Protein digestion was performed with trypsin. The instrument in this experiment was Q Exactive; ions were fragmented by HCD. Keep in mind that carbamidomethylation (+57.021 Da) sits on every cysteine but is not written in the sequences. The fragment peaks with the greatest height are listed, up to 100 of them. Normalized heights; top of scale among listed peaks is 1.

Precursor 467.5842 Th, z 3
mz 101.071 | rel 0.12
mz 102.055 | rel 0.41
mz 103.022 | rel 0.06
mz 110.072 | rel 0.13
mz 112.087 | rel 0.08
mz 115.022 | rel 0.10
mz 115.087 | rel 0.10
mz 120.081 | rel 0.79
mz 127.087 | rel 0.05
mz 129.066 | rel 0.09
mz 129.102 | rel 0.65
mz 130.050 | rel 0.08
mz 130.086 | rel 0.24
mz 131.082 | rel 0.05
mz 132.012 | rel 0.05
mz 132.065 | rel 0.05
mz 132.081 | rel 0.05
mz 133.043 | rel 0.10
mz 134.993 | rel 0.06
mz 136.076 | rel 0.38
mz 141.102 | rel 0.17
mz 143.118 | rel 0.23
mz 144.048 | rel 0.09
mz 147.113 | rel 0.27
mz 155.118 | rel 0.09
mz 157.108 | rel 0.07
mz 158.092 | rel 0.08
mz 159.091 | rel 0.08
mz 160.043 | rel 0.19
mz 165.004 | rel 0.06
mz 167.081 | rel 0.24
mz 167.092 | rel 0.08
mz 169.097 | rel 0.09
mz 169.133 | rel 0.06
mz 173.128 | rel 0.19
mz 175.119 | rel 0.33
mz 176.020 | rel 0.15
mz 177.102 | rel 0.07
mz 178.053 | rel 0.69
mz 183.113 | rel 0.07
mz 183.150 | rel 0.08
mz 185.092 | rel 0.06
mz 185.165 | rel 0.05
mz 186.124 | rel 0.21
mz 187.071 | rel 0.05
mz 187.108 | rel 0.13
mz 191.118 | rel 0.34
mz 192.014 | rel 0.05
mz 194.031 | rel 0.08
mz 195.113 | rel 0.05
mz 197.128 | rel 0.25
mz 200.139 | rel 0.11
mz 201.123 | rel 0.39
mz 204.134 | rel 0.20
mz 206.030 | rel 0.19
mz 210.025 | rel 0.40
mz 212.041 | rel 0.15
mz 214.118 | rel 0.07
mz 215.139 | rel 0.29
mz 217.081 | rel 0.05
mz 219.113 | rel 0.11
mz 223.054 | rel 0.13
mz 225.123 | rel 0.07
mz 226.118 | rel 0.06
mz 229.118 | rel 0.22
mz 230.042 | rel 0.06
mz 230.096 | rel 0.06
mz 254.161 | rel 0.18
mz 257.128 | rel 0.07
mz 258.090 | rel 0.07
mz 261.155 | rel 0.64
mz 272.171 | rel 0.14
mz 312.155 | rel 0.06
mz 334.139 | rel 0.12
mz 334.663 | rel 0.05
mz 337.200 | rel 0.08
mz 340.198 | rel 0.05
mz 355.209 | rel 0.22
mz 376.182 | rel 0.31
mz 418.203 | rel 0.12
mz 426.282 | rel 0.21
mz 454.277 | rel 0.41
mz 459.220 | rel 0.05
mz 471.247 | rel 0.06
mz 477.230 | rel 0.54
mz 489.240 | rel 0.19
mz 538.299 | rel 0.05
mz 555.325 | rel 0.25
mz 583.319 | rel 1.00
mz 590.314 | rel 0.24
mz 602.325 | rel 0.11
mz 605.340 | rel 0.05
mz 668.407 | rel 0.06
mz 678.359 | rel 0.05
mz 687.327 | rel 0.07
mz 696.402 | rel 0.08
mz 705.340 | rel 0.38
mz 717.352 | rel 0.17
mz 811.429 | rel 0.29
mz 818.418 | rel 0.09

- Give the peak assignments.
  147.113 y1+ +K
204.134 y2+ +G
261.155 y3+ +G
131.082 y3++
376.182 y4+ +D
477.230 y5+ +T
590.314 y6+ +L
705.340 y7+ +D
818.418 y8+ +I
254.161 b2+ +RP
355.209 b3+ +T
454.277 b4+ +V
583.319 b5+ +E
696.402 b6+ +I
811.429 b7+ +D
129.102 y1-H2O+
130.086 y1-NH3+
186.124 y2-H2O+
187.108 y2-NH3+
459.220 y5-H2O+
687.327 y7-H2O+
337.200 b3-H2O+
426.282 a4+
555.325 a5+
668.407 a6+
471.247 internal EIDL
102.055 imm. E
112.087 imm. R-NH3

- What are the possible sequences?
  RPTVEIDLTDGGK
Conf.: 0.99

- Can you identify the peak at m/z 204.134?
  The peak at m/z 204.134 belongs to y2+, i.e. the last 2 residues (GK), charge 1+.

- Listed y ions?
  y1, y2, y3, y4, y5, y6, y7 and y8.

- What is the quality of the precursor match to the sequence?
  Theoretical m/z 467.5842; mass error 0.0 ppm.

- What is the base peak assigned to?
  m/z: 583.319 | Ion: b5+ | Description: the first 5 residues (RPTVE), charge 1+